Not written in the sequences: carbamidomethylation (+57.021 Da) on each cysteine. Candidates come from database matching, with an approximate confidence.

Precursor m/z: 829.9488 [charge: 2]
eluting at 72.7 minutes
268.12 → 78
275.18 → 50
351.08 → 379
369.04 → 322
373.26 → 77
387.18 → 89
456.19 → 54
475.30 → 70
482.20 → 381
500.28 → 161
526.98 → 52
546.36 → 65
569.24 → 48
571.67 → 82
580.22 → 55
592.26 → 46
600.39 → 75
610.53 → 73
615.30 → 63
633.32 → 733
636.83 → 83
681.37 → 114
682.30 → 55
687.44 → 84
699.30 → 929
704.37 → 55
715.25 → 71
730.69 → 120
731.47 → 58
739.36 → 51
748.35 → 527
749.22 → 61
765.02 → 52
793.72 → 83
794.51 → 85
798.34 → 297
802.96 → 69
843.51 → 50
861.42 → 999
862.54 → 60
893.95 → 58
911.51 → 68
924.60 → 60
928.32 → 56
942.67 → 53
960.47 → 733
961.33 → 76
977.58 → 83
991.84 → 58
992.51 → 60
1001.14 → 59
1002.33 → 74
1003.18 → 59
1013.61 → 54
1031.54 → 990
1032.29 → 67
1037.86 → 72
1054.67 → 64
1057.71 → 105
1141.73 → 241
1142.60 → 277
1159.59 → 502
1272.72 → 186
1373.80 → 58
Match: [+27.9949]-GLSTLQAVLDSAAEKK
Probability correct: 85%
Molecular formula: C71H123N19O26
Intensity explained: 76%
Bond coverage: 12 of 15
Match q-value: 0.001
Neutral mass: 1657.883 Da
Residues the ladder does not order: G1-L2, A13-E14
Fragment ions:
268.12 → 78 [b3-H2O]
275.18 → 50 [y2]
351.08 → 379 [n/a]
369.04 → 322 [b4-H2O]
373.26 → 77 [n/a]
387.18 → 89 [b4]
456.19 → 54 [n/a]
475.30 → 70 [y4]
482.20 → 381 [b5-H2O]
500.28 → 161 [b5]
526.98 → 52 [n/a]
546.36 → 65 [y5]
569.24 → 48 [n/a]
571.67 → 82 [n/a]
580.22 → 55 [n/a]
592.26 → 46 [n/a]
600.39 → 75 [a6]
610.53 → 73 [n/a]
615.30 → 63 [y6-H2O]
633.32 → 733 [y6]
636.83 → 83 [y12^2+]
681.37 → 114 [b7-H2O]
682.30 → 55 [n/a]
687.44 → 84 [y13^2+]
699.30 → 929 [b7]
704.37 → 55 [n/a]
715.25 → 71 [n/a]
730.69 → 120 [y14^2+]
731.47 → 58 [n/a]
739.36 → 51 [n/a]
748.35 → 527 [y7]
749.22 → 61 [y7 isotope]
765.02 → 52 [n/a]
793.72 → 83 [n/a]
794.51 → 85 [n/a]
798.34 → 297 [b8]
802.96 → 69 [n/a]
843.51 → 50 [y8-H2O]
861.42 → 999 [y8]
862.54 → 60 [y8 isotope]
893.95 → 58 [n/a]
911.51 → 68 [b9]
924.60 → 60 [n/a]
928.32 → 56 [n/a]
942.67 → 53 [n/a]
960.47 → 733 [y9]
961.33 → 76 [y9 isotope]
977.58 → 83 [n/a]
991.84 → 58 [n/a]
992.51 → 60 [n/a]
1001.14 → 59 [n/a]
1002.33 → 74 [n/a]
1003.18 → 59 [n/a]
1013.61 → 54 [y10-H2O]
1031.54 → 990 [y10]
1032.29 → 67 [n/a]
1037.86 → 72 [n/a]
1054.67 → 64 [n/a]
1057.71 → 105 [n/a]
1141.73 → 241 [n/a]
1142.60 → 277 [y11-NH3]
1159.59 → 502 [y11]
1272.72 → 186 [y12]
1373.80 → 58 [y13]

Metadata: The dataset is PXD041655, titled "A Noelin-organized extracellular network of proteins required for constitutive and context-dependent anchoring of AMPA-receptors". Species listed for the study: Mus musculus and Rattus norvegicus. Experimental condition: method: Orbitrap Elite, nanoLC-MS/MS, CID top-10, positive; genotype: wild type; treatment: affinity purification with anti-GluA1-4 antibody mix. The digestion used trypsin. Peptides were fragmented with CID. Fragment m/z values are accurate only to about 0.5.